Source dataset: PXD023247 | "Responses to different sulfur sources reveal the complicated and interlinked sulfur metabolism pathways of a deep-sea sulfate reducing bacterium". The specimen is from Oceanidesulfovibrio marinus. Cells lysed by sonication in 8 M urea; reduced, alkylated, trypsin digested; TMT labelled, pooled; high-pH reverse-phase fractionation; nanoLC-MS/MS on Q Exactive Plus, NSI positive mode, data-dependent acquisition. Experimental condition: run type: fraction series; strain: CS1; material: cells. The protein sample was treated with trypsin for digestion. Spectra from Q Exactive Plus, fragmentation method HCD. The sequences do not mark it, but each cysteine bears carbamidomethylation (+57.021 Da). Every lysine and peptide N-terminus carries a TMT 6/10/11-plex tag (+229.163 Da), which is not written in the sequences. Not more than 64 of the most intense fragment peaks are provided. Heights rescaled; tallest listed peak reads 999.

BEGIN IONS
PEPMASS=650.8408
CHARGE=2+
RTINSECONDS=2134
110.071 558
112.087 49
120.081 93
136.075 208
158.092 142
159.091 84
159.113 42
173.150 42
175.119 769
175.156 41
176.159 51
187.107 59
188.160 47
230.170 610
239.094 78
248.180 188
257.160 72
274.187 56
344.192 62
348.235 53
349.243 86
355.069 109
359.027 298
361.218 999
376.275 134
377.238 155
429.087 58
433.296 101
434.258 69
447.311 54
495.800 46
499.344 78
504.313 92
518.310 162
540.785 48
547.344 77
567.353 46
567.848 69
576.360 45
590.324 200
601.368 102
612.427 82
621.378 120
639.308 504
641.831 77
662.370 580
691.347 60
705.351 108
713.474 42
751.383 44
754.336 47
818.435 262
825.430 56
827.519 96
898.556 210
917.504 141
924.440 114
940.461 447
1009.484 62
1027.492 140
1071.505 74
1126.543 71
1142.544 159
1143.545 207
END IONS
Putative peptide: FGLDYDSVR
Estimated confidence: secure, 99%
Mods: only the fixed ones
Calculated monoisotopic mass: 1299.6662 Da
Precursor mass error: +0.6 ppm
Matched intensity: 56%
Bonds covered: 8 of 8
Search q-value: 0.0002
From protein: CoA transferase (DQK91_08025, A0A6P1ZKA2)
Position in protein: 108-116
Species: Oceanidesulfovibrio marinus
Precursor neutral mass: 1299.667 Da
Order taken from the database: none
Fragment assignments: immonium R-NH3 (112.087); immonium F (120.081); immonium Y (136.075); y1-NH3 (158.092); int(SV-CO) (159.113); y1 (175.119); int(SV) (187.107); cleaved tag (230.170); y2-NH3 (257.160); y2 (274.187); y3-NH3 (344.192); a1 (349.243); y3 (361.218); b1 (377.238); b2 (434.258); b3 (547.344); y5 (639.308); precursor-H2O^2 (641.831); b4 (662.370); y6 (754.336); b5 (825.430); y8 (924.440); b6 (940.461); b7-H2O (1009.484); b7 (1027.492)